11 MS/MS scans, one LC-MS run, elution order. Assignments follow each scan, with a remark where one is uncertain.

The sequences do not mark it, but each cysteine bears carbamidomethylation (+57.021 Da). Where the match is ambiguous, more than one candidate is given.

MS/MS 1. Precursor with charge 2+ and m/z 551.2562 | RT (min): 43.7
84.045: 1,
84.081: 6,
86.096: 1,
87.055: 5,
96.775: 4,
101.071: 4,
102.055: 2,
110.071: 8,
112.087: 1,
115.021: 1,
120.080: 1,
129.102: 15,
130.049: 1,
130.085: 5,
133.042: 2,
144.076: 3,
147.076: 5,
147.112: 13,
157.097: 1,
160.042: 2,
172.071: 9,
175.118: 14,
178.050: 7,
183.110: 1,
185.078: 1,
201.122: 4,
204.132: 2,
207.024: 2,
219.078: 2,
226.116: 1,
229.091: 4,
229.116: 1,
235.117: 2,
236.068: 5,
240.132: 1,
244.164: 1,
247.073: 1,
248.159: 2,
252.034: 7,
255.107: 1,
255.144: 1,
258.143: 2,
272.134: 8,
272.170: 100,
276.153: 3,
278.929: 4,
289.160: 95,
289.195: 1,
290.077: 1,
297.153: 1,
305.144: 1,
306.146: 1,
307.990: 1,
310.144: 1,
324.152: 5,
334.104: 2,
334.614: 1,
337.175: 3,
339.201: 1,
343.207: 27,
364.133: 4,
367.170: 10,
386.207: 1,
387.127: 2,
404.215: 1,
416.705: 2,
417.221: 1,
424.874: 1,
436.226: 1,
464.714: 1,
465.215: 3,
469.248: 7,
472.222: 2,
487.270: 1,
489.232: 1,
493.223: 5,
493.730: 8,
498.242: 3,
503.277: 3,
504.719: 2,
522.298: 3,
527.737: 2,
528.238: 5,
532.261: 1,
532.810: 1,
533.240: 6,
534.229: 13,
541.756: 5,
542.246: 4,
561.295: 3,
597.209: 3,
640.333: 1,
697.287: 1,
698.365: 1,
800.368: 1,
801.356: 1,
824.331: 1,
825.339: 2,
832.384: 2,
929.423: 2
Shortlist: no reliable match

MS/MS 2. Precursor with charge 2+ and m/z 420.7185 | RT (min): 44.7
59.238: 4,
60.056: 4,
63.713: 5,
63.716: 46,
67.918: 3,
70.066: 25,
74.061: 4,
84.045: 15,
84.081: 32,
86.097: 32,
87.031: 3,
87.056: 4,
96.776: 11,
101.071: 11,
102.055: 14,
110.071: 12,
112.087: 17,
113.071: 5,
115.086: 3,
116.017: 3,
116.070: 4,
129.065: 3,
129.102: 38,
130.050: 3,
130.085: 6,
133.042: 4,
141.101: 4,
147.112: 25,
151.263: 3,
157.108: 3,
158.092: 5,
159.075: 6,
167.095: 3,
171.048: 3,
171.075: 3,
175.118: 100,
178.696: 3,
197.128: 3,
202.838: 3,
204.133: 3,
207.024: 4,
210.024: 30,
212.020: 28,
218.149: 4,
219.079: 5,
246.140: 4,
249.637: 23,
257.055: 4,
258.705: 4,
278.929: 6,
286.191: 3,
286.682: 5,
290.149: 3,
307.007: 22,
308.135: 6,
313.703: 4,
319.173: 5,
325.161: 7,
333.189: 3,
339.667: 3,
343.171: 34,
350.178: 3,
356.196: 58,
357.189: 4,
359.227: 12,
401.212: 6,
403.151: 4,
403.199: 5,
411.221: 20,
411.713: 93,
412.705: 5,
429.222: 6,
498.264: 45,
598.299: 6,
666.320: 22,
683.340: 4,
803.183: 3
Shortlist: no peptide assigned

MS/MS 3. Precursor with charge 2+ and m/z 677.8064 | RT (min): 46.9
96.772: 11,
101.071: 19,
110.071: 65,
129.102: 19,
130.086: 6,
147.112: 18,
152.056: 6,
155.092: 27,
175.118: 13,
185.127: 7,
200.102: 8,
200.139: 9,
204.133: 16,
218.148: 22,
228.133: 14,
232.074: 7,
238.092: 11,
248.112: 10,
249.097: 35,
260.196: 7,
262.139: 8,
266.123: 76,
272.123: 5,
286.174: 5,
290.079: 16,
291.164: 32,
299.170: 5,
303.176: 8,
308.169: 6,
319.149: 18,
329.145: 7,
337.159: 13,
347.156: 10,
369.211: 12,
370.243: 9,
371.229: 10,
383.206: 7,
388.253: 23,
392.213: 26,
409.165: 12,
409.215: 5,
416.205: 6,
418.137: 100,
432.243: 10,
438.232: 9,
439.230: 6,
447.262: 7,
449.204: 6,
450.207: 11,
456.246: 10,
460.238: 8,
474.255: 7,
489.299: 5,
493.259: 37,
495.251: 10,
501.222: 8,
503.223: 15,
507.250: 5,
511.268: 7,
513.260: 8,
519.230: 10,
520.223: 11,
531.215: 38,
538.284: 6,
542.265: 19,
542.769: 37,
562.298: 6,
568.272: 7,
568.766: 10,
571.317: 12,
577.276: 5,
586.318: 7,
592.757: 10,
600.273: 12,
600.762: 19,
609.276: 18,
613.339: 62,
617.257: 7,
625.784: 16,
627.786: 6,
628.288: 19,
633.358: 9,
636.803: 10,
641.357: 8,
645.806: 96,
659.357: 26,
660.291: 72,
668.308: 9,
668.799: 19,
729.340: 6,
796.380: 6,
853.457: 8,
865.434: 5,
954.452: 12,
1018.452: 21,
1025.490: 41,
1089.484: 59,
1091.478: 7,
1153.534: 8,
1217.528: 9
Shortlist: {"HQAGTMAM(ox)AHAGR": 0.90, "HQAGTM(ox)AMAHAGR": 0.05}
Localization is not certain.
Modifications: oxidation on M8
Error: -3.5 ppm
Share of listed intensity explained: 35%
Marked peaks (best match): p-CH4SO^2 645.806, b2 266.123, Imm-H 110.071, y11 1089.484, y11-CH4SO 1025.490, b2-NH3 249.097, y10 1018.452, Imm-Q 101.071, y12-NH3^2 600.762, p-H2O^2 668.799, y12^2 609.276, b3-H2O 319.149, y1 175.118, b3 337.159, y10-CH4SO 954.452, y12-H2O^2 600.273, b2-H2O 248.112, y3 303.176, y10-NH3^2 501.222, y5 511.268, y7 729.340, y8-CH4SO 796.380, y12-CH4SO^2 577.276

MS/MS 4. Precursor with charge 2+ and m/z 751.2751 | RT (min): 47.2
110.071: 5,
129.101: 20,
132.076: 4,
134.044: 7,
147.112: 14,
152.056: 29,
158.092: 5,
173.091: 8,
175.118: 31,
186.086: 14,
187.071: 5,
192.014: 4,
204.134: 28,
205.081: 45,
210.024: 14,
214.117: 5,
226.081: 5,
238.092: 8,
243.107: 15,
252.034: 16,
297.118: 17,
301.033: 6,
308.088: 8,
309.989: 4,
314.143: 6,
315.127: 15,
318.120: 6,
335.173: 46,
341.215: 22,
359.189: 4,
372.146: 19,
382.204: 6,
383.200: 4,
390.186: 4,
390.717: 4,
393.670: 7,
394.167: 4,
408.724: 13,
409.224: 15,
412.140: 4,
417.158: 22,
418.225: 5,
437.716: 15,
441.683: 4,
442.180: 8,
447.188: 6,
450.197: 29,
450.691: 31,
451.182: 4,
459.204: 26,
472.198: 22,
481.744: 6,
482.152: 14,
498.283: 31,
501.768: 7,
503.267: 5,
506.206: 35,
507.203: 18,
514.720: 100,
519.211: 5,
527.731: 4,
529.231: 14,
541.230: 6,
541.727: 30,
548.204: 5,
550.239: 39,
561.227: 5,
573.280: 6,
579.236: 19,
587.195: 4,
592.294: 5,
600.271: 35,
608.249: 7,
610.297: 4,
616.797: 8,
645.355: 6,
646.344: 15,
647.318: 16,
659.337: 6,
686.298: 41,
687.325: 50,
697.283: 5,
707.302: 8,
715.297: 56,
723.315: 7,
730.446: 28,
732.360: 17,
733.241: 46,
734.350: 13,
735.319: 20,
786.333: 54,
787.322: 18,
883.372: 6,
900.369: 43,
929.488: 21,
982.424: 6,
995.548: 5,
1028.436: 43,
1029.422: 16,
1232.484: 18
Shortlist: unassigned

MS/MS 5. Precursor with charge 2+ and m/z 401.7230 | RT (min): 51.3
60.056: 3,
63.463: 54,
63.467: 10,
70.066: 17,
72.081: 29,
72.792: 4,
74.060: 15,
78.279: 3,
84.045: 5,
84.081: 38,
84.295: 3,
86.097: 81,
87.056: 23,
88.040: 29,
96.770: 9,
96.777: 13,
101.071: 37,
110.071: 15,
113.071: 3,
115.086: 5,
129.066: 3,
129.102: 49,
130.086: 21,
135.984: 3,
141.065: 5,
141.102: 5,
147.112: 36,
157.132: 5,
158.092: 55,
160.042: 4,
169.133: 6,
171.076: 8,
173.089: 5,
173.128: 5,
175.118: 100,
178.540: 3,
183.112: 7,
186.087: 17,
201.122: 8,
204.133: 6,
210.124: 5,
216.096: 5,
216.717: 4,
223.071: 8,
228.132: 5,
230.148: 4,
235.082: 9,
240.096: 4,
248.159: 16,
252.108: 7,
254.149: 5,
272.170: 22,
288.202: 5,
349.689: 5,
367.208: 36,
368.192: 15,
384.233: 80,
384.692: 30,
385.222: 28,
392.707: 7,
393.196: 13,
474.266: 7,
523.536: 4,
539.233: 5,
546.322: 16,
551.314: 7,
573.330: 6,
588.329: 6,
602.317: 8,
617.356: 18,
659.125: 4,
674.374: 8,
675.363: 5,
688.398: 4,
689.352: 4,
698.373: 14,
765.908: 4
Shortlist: no peptide assigned

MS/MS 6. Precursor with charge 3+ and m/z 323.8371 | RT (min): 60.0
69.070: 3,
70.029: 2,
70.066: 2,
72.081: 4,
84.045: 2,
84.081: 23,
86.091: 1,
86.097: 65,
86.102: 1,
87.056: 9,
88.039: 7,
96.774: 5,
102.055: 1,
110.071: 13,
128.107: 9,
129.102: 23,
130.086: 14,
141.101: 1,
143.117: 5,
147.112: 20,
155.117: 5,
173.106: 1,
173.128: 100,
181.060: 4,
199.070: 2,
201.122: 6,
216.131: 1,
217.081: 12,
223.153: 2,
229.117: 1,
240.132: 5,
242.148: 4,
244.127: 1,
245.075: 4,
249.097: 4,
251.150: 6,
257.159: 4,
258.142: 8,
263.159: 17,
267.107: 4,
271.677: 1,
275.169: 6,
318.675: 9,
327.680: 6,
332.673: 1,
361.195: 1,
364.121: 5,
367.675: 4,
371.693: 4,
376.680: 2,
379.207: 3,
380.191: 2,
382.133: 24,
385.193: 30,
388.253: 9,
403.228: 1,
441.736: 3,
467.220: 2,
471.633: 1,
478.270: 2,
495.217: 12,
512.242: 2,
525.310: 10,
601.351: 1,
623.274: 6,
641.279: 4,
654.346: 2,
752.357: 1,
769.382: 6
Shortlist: {"SIDEHIQK": 0.99}
Modifications: none
Error: -3.3 ppm
Share of listed intensity explained: 84%
Marked peaks: a2 173.128, Imm-L/I 86.097, y6^2 385.193, internal DEH 382.133, Imm-K-NH3 84.081, y1-H2O 129.102, y1 147.112, y4^2 263.159, y1-NH3 130.086, Imm-H 110.071, internal DE-CO 217.081, internal IDEH 495.217, y4 525.310, y5-H2O^2 318.675, y3 388.253, y2-NH3 258.142, Imm-D 88.039, y2 275.169, y6 769.382, internal HI 251.150, y5^2 327.680, b2 201.122, internal DEH-H2O 364.121, internal DE 245.075, internal EH-H2O 249.097, y2-H2O 257.159, internal IQ 242.148, internal EH 267.107, internal HIQ 379.207, y7^2 441.736, y6-NH3^2 376.680, internal EHI 380.191, internal HI-CO 223.153, Imm-E-H2O 84.045, Imm-E 102.055, internal ID 229.117, y6-NH3 752.357

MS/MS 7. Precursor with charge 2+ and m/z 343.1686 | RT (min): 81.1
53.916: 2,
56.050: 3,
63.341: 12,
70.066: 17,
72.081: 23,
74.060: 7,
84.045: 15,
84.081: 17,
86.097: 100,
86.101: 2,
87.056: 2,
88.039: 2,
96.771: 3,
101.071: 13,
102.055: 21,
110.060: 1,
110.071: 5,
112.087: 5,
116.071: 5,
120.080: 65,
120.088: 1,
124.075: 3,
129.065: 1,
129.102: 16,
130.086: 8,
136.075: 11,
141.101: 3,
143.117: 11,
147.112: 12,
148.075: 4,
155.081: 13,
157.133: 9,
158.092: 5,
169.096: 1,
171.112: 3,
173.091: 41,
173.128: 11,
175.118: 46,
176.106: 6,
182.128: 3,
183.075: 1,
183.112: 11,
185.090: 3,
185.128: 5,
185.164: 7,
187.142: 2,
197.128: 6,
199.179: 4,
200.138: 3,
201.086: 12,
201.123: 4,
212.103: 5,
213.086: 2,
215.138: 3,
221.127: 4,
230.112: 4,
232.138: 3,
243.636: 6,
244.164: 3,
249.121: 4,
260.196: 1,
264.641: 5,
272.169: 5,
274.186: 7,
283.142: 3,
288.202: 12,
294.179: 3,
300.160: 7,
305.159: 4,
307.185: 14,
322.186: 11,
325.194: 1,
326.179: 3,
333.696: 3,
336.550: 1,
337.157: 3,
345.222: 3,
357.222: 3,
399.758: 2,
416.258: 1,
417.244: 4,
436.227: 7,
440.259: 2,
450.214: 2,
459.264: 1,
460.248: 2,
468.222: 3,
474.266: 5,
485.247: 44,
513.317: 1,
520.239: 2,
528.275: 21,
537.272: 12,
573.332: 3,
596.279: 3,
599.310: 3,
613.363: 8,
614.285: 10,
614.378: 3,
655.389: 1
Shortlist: no peptide assigned

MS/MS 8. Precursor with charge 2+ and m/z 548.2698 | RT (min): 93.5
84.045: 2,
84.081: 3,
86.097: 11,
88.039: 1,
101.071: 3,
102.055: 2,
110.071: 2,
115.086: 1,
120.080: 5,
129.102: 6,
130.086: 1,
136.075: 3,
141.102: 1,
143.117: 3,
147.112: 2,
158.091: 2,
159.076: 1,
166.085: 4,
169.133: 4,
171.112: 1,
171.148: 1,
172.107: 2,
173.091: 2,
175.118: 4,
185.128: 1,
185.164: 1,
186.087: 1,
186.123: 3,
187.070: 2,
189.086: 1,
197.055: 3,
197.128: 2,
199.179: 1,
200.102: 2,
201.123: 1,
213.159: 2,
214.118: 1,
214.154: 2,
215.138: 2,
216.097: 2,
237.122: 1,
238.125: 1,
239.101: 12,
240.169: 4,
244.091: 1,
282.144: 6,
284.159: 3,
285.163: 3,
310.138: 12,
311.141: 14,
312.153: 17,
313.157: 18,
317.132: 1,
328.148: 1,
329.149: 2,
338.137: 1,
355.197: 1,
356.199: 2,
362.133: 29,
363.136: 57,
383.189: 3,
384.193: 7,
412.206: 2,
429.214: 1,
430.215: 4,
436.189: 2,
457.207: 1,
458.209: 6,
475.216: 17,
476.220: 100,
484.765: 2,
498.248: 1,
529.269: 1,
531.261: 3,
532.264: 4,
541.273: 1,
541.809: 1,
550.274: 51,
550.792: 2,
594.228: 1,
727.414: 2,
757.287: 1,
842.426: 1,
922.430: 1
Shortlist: no confident match

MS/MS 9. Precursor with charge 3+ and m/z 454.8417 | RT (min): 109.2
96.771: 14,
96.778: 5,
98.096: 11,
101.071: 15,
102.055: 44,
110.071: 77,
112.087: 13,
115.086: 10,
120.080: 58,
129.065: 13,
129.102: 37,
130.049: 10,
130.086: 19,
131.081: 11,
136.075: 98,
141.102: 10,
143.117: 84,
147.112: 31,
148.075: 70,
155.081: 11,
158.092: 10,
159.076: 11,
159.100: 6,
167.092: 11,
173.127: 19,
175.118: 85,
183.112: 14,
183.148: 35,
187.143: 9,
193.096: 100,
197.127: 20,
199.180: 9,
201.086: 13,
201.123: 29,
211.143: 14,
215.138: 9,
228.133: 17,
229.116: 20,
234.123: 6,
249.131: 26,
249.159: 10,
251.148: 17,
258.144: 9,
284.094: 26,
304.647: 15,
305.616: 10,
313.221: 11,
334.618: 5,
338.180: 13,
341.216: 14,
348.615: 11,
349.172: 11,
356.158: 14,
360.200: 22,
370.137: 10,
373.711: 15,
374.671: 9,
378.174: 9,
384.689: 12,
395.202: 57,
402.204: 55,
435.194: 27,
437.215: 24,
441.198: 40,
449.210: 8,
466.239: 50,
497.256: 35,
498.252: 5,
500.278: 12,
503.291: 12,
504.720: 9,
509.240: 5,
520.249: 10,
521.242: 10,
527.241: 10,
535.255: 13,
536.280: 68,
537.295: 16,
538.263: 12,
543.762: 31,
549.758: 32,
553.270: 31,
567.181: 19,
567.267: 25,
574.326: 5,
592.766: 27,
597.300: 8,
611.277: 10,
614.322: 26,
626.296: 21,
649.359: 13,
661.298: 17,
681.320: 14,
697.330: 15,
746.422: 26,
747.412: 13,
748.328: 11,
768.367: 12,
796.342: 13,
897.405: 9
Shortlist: unidentified

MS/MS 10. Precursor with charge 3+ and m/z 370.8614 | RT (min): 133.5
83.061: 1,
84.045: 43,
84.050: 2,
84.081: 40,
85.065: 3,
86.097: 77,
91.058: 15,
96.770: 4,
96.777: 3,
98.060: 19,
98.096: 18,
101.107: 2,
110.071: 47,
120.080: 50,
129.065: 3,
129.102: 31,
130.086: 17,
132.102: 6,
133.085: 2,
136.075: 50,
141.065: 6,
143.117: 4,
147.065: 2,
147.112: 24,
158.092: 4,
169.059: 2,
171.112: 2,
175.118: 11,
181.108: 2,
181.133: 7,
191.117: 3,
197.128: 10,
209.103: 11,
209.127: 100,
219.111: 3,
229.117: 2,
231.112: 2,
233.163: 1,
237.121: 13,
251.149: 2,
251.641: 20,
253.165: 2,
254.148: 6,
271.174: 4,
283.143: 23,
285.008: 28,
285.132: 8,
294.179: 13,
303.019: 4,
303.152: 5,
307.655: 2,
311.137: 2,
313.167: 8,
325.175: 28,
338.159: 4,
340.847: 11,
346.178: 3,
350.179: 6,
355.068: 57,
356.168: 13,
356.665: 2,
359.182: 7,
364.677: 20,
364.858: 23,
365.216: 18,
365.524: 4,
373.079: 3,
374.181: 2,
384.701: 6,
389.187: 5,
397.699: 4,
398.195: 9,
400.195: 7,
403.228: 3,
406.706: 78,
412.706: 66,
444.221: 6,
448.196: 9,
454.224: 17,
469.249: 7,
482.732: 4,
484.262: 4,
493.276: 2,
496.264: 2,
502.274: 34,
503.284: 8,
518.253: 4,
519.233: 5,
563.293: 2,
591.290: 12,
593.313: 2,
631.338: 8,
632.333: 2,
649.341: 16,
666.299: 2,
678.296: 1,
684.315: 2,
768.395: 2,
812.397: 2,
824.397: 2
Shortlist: unknown

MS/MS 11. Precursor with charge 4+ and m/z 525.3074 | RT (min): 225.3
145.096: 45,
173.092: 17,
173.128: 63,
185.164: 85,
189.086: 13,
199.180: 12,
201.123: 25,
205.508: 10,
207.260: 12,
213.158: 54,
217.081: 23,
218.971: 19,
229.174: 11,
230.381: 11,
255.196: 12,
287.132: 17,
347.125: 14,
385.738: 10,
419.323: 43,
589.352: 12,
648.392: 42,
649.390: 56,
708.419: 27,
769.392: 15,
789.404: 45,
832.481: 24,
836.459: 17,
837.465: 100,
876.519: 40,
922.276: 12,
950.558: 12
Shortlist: unassigned

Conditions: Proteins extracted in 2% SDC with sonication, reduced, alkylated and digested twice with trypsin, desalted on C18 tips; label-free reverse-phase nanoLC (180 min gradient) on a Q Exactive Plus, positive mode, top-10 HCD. Cleaved with trypsin. Fragmentation | HCD.